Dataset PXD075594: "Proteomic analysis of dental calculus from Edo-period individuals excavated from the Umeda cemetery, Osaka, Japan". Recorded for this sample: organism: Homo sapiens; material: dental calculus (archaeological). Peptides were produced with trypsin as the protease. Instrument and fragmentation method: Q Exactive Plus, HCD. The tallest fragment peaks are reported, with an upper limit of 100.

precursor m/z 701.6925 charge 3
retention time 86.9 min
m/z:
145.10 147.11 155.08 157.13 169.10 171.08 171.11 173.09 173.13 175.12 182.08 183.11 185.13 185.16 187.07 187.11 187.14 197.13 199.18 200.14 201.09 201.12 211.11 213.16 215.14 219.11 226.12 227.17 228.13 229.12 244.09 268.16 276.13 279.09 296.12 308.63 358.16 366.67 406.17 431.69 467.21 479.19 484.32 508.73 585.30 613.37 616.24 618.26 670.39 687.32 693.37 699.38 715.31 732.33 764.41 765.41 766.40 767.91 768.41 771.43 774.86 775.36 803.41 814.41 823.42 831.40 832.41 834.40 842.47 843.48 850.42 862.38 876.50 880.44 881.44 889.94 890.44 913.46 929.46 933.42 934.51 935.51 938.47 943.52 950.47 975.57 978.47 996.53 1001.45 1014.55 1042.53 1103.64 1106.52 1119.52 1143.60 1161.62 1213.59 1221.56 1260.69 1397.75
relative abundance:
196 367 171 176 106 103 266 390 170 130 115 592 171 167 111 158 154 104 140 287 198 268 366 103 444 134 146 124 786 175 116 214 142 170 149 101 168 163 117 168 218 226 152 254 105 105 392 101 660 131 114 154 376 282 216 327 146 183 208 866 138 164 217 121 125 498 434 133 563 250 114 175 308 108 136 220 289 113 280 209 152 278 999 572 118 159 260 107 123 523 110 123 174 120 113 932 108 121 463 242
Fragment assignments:
ion	m/z
y2 +PV	215.14
y4 +RL	484.32
y5 +E	613.37
y6 +G	670.39
y7 +T	771.43
y8 +A	842.47
y9 +T	943.52
y10 +A	1014.55
y11 +F	1161.62
y12 +V	1260.69
y13 +H	1397.75
y13 2+	699.38
y14 2+ +H	767.91
y16 2+ +DE	889.94
y17 2+ +P	938.47
b2 +IN	228.13
y2-H2O	197.13
y11-H2O	1143.60
y17-H2O 2+	929.46
b2-NH3	211.11
a2	200.14
internal PDEH	479.19
internal PDEHH	616.24
internal PDEHHV	715.31
y14 2+ isotope	768.41
y16 2+ isotope	890.44
Peptide call: INPDEHHVFATATGERLPV
Confidence in the match: near certain, 99%
Modifications: none
Bond coverage: 14 of 18
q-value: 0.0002
Observed mass: 2102.056 Da
Order not fixed by the main ion series: I1-N2, D4-E5, R16-L17, P18-V19